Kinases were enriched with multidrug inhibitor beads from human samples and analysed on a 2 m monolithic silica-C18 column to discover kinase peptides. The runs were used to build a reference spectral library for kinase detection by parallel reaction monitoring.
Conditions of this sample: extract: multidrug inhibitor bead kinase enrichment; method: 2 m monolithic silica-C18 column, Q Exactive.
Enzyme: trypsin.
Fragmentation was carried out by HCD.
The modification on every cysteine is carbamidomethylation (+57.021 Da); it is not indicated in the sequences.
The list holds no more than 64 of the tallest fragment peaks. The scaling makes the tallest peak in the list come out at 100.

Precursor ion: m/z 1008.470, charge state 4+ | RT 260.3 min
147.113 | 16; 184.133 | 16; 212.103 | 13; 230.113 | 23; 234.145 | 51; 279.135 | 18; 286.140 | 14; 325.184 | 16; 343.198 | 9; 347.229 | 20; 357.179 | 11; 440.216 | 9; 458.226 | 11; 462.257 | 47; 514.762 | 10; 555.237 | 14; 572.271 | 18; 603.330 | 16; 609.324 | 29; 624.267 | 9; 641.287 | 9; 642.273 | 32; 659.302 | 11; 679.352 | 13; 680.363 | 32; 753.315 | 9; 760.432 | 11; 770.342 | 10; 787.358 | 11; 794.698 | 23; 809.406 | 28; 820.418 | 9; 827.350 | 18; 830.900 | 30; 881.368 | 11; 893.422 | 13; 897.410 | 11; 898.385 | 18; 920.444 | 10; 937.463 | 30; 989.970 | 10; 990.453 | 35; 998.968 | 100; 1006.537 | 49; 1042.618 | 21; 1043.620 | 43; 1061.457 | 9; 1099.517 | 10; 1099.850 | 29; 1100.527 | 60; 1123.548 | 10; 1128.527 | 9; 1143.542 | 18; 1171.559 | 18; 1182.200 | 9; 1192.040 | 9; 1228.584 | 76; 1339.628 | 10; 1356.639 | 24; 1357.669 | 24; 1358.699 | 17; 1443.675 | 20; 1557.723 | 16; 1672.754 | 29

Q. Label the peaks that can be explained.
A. 147.113 = y1, 234.145 = y2, 347.229 = y3, 462.257 = y4, 609.324 = y5, 680.363 = y6, 809.406 = y7, 937.463 = y8, 1100.527 = y9, 1171.559 = y10, 1228.584 = y11, 1356.639 = y12, 1443.675 = y13, 1557.723 = y14, 1672.754 = y15, 893.422 = y16 2+, 458.226 = b7 2+, 920.444 = y8-NH3, 1339.628 = y12-NH3, 998.968 = y18-H2O 2+, 212.103 = int. QT-H2O, 230.113 = int. QT, 343.198 = int. QTI

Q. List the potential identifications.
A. GDYFRYLAEVACGDDRKQTIDNSQGAYQEAFDISK
How sure: 99%
Close rivals: none

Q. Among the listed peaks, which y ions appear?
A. y1, y2, y3, y4, y5, y6, y7, y8, y9, y10, y11, y12, y13, y14, y15 and y16.

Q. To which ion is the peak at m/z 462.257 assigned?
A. That peak, m/z 462.257, is y4: the last 4 residues (DISK), charge 1+.